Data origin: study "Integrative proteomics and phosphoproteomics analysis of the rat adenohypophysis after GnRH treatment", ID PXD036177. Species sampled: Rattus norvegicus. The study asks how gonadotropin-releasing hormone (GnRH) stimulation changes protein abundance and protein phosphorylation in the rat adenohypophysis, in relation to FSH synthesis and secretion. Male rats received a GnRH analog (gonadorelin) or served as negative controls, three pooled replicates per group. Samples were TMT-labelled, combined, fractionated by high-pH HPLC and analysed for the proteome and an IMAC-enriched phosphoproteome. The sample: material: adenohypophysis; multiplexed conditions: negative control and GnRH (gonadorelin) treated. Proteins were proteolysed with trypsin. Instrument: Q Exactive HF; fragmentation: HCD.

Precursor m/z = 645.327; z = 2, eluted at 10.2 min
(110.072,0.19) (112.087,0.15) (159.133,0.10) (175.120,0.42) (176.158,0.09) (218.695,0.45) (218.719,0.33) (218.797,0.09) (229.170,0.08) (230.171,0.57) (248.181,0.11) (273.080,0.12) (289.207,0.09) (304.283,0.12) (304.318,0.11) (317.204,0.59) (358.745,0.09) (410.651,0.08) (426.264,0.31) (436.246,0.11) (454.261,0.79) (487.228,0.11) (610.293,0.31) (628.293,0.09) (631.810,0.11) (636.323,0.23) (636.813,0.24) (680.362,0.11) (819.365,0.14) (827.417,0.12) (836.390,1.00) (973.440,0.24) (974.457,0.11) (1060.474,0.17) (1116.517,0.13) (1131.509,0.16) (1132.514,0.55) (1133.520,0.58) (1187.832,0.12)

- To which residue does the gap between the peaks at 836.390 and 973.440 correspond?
  A residue mass of 137.059, that of histidine (H), matches the observed gap of 137.050.

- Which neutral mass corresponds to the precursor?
  1288.639 Da, obtained as 2 × (m/z − 1.00728).

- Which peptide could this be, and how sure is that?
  {"(+229.16)-SHPEFSSNR": "98%"}

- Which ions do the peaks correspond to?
  - 175.120: y1
- 610.293: y5
- 836.390: y7
- 973.440: y8
- 487.228: y8^2
- 317.204: b1
- 454.261: b2
- 680.362: b4
- 827.417: b5
- 819.365: y7-17
- 436.246: b2-18
- 289.207: a1
- 426.264: a2
- 636.323: prec-18^2
- 636.813: prec-17^2
- 110.072: H immonium
- 112.087: R-17 immonium
- 230.171: tag ion